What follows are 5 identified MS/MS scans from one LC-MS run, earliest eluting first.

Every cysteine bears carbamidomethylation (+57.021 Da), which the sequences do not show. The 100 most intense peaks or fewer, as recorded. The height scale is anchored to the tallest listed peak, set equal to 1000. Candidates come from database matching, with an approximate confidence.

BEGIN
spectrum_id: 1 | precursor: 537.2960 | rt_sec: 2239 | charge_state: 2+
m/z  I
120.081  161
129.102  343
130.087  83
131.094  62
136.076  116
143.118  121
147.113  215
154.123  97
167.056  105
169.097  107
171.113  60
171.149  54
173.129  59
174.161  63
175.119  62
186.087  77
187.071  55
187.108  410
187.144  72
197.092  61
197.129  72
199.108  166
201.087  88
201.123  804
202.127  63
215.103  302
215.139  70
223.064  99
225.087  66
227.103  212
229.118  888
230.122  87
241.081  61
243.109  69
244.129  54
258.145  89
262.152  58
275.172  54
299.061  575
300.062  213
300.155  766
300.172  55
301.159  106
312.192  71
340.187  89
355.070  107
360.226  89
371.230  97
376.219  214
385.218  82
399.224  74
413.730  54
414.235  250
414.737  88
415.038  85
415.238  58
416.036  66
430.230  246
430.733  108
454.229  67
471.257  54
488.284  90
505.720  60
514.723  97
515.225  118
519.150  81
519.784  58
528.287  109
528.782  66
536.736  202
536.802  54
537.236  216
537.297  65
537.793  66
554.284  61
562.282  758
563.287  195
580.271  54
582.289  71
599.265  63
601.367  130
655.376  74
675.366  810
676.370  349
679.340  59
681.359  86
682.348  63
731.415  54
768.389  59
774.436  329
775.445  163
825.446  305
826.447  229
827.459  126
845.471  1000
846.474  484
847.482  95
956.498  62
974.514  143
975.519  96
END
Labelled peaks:
147.113  y1
275.172  y2
376.219  y3
562.282  y5
675.366  y6
774.436  y7
845.471  y8
974.514  y9
229.118  b2
300.155  b3
399.224  b4
129.102  y1-H2O
130.087  y1-NH3
258.145  y2-NH3
414.235  y8-H2O^2+
956.498  y9-H2O
201.123  a2
371.230  a4
528.287  parent-H2O^2+
528.782  parent-NH3^2+
537.297  parent^2+
143.118  AV-CO internal
171.113  AV internal
187.071  GE internal
201.087  EA internal
202.127  a2 M+1
230.122  b2 M+1
301.159  b3 M+1
414.737  y8-H2O^2+ M+1
415.238  y8-H2O^2+ M+2
563.287  y5 M+1
676.370  y6 M+1
775.445  y7 M+1
846.474  y8 M+1
847.482  y8 M+2
975.519  y9 M+1
Leading candidate: VEAVLGETQK (99%)
Calculated mass: 1072.5764 Da; Error: +0.9 ppm

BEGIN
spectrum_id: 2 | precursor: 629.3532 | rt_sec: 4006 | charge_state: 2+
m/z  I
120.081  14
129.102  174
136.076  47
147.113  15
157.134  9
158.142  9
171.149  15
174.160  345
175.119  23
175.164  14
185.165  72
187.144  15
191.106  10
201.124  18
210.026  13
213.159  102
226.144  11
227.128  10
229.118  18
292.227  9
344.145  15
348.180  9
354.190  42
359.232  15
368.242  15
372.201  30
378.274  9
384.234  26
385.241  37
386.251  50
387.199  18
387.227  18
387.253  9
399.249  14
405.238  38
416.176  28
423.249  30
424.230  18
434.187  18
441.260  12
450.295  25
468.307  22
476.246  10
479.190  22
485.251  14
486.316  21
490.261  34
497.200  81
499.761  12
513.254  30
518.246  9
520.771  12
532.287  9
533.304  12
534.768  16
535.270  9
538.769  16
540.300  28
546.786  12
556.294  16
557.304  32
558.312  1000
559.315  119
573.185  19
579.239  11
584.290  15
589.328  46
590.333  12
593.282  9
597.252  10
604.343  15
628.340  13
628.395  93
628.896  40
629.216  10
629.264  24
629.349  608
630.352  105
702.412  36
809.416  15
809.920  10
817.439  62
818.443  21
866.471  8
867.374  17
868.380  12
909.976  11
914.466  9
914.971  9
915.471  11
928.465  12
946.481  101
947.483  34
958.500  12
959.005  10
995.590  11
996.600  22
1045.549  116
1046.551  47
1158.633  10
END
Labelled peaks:
175.119  y1
490.261  y4
589.328  y5
702.412  y6
817.439  y7
946.481  y8
1045.549  y9
1158.633  y10
213.159  b2
556.294  b5
928.465  y8-H2O
185.165  a2
590.333  y5 M+1
818.443  y7 M+1
947.483  y8 M+1
1046.551  y9 M+1
Leading candidate: VLVEDIVSLDR (99%)
Calculated mass: 1256.6976 Da; Error: -4.6 ppm

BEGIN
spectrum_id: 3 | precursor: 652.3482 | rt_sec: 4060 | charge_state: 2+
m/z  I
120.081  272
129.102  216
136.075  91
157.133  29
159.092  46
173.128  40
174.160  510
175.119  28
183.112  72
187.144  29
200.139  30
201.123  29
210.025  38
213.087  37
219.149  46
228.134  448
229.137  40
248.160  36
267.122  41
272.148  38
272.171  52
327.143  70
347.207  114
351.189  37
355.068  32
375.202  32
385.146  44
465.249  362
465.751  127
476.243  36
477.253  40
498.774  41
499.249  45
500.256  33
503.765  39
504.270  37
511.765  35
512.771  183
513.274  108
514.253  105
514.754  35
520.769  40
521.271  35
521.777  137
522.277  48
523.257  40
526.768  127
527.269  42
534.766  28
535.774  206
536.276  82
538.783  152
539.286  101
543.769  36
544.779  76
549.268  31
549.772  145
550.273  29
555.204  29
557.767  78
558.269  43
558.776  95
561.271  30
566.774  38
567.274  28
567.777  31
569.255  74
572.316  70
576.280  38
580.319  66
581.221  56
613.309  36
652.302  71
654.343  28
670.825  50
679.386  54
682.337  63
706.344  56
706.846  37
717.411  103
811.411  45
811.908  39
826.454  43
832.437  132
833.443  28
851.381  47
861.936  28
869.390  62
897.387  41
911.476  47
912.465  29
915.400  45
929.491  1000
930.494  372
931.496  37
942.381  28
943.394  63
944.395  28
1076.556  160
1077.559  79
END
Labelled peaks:
248.160  y2
717.411  y6
832.437  y7
929.491  y8
465.249  y8^2+
1076.556  y9
538.783  y9^2+
228.134  b3
375.202  b4
129.102  y1-H2O
911.476  y8-H2O
912.465  y8-NH3
200.139  a3
347.207  a4
569.255  PDLNE internal
682.337  PDLNEL internal
120.081  imm. F
229.137  b3 M+1
465.751  y8^2+ M+1
539.286  y9^2+ M+1
833.443  y7 M+1
930.494  y8 M+1
931.496  y8 M+2
1077.559  y9 M+1
Leading candidate: AGVFPDLNELTK (99%)
Calculated mass: 1302.6820 Da; Error: -0.1 ppm

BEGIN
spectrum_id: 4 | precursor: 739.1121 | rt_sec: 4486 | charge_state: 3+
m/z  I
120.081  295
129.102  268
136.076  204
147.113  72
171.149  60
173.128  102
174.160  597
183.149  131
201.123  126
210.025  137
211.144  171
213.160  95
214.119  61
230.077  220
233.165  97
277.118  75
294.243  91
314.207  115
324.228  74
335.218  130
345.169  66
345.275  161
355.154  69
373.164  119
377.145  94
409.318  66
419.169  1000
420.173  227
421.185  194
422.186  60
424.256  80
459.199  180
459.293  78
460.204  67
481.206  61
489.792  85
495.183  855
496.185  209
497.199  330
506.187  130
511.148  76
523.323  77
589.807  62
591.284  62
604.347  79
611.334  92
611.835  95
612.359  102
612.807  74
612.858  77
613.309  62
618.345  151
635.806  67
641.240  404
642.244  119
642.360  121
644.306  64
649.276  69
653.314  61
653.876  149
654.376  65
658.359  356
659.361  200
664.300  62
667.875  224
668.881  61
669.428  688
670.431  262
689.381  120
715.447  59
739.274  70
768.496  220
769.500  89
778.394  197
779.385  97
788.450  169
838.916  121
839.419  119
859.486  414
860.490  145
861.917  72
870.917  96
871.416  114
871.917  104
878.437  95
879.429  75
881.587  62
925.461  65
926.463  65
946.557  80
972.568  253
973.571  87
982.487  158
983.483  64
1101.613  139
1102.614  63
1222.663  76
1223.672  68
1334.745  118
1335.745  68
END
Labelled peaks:
147.113  y1
459.293  y4
669.428  y6
335.218  y6^2+
768.496  y7
881.587  y8
946.557  y17^2+
211.144  b2
324.228  b3
489.792  b9^2+
1334.745  b12
667.875  b12^2+
129.102  y1-H2O
183.149  a2
136.076  imm. Y
670.431  y6 M+1
769.500  y7 M+1
1335.745  b12 M+1
Leading candidate: IPILIYHGAIDQIVPIVNVK (98%)
Calculated mass: 2214.3140 Da; Error: +0.2 ppm

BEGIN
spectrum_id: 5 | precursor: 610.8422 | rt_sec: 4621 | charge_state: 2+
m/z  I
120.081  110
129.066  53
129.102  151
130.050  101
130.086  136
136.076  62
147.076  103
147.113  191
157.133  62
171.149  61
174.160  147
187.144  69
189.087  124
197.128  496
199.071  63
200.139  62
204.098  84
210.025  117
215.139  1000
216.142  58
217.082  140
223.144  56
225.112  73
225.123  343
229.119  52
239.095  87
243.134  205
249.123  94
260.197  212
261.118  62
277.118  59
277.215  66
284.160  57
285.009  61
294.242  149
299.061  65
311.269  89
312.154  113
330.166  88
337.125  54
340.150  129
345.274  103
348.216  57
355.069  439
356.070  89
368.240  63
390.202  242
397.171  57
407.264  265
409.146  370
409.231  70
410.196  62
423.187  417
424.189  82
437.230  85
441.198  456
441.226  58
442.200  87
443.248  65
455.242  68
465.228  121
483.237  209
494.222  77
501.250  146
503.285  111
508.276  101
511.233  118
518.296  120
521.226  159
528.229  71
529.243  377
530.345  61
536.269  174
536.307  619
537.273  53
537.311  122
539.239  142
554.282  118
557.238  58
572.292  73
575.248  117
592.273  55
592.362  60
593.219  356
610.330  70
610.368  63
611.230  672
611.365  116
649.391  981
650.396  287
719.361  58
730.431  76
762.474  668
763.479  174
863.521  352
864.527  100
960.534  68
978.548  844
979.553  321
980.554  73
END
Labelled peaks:
147.113  y1
260.197  y2
407.264  y3
536.307  y4
649.391  y5
762.474  y6
863.521  y7
978.548  y8
243.134  b2
572.292  b5
129.102  y1-H2O
130.086  y1-NH3
518.296  y4-H2O
960.534  y8-H2O
225.123  b2-H2O
340.150  b3-H2O
441.198  b4-H2O
554.282  b5-H2O
215.139  a2
330.166  a3
189.087  DT-CO internal
199.071  DT-H2O internal
217.082  DT internal
229.119  LD internal
249.123  EF-CO internal
277.118  EF internal
390.202  IEF internal
443.248  LDTL internal
503.285  LIEF internal
120.081  imm. F
216.142  a2 M+1
442.200  b4-H2O M+1
537.311  y4 M+1
650.396  y5 M+1
763.479  y6 M+1
864.527  y7 M+1
979.553  y8 M+1
980.554  y8 M+2
Leading candidate: ELDTLIEFIK (99%)
Calculated mass: 1219.6700 Da; Error: -0.1 ppm

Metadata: The sample comes from Candida albicans. Sample details: strain: SC5314; material: biofilm-derived extracellular vesicles; medium: RPMI 1640 with HEPES; time: 48 h biofilm growth. Digestion enzyme: trypsin. MS used: Q Exactive HF.